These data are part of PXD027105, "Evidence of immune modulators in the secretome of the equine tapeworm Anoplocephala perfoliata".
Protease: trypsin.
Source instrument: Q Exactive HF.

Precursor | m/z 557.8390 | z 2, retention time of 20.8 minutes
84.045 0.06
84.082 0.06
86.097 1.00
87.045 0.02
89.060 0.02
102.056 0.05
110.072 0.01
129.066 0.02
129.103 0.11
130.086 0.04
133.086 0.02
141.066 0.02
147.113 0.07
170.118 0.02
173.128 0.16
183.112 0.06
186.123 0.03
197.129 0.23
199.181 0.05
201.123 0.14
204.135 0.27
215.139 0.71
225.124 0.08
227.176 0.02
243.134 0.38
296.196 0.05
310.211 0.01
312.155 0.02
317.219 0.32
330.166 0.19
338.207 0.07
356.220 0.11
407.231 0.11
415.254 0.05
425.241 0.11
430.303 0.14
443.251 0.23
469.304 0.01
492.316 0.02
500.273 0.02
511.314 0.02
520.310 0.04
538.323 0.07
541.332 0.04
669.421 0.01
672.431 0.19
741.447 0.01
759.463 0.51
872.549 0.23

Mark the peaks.
147.113 = y1 +K, 204.135 = y2 +G, 317.219 = y3 +L, 430.303 = y4 +I, 672.431 = y6 +LE, 759.463 = y7 +S, 872.549 = y8 +L, 243.134 = b2 +EL, 356.220 = b3 +L, 443.251 = b4 +S, 129.103 = y1-H2O, 130.086 = y1-NH3, 186.123 = y2-H2O, 541.332 = y5-H2O, 741.447 = y7-H2O, 225.124 = b2-H2O, 338.207 = b3-H2O, 425.241 = b4-H2O, 538.323 = b5-H2O, 102.056 = a1, 215.139 = a2, 415.254 = a4, 173.128 = int LS-CO, 183.112 = int LS-H2O, 199.181 = int LL-CO, 201.123 = int LS, 227.176 = int LL, 312.155 = int SLE-H2O, 330.166 = int SLE, 469.304 = int LEIL, 84.045 = immonium E-H2O, 84.082 = immonium K-NH3, 86.097 = immonium L/I

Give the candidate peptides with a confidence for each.
ELLSLEILGK (99%)

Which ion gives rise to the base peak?
The ion at m/z 86.097 is immonium L/I, corresponding to the immonium ion of leucine or isoleucine.